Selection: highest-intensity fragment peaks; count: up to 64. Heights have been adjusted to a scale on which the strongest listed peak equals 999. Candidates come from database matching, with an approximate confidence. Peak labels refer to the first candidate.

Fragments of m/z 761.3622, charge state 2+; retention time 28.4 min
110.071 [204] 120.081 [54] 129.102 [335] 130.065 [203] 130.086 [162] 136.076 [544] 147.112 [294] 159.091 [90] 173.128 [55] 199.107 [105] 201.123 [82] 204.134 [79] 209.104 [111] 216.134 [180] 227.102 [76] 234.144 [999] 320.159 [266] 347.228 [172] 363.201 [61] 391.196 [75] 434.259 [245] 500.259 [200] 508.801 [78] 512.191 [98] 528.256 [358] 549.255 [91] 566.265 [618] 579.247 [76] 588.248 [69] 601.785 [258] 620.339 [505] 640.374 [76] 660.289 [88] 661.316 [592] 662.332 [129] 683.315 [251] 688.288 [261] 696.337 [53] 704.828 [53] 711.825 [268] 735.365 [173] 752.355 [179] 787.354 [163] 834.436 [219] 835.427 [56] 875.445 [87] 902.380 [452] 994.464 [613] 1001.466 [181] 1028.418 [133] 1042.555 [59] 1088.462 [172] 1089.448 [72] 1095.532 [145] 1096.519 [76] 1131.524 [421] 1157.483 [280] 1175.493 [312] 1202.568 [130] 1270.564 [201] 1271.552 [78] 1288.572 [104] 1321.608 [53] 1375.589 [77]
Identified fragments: 147.112 [y1], 234.144 [y2], 347.228 [y3], 434.259 [y4], 620.339 [y5], 735.365 [y6], 834.436 [y7], 994.464 [y8], 1131.524 [y9], 566.265 [y9 2+], 1202.568 [y10], 601.785 [y10 2+], 683.315 [y11 2+], 711.825 [y12 2+], 320.159 [b3], 391.196 [b4], 528.256 [b5], 688.288 [b6], 787.354 [b7], 902.380 [b8], 1088.462 [b9], 1175.493 [b10], 588.248 [b10 2+], 1288.572 [b11], 130.086 [y1-NH3], 216.134 [y2-H2O], 1157.483 [b10-H2O], 579.247 [b10-H2O 2+], 1270.564 [b11-H2O], 129.102 [a2], 363.201 [a4], 500.259 [a5], 660.289 [a6], 752.355 [precursor-H2O 2+], 173.128 [internal SI-CO], 201.123 [internal SI], 209.104 [internal AH], 512.191 [internal HC(+57.02)VD], 110.071 [imm. H], 136.076 [imm. Y], 159.091 [imm. W]
Proposed sequence: VGYAHC(+57.02)VDWSISK
How sure: 0.99
Molecular formula: C68H100N18O20S | Intensity explained: 80% | Backbone bonds with an ion: 12 of 12 | Protein match: Staphylococcal nuclease domain-containing protein 1 (NEZAVI_LOCUS5186, A0A9P0EE14) | Organism: Nezara viridula | Order not shown by the fragments: none

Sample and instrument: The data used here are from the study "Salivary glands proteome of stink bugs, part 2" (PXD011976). The sample material stems from Nezara viridula. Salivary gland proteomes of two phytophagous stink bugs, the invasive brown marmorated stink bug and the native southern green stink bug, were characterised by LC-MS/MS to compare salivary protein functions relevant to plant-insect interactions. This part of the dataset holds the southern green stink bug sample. Experimental condition: material: salivary glands; sex and stage: mature female; extract: soluble protein extract, trypsin digest. The protease here was trypsin. Instrument for these spectra: Q Exactive Plus.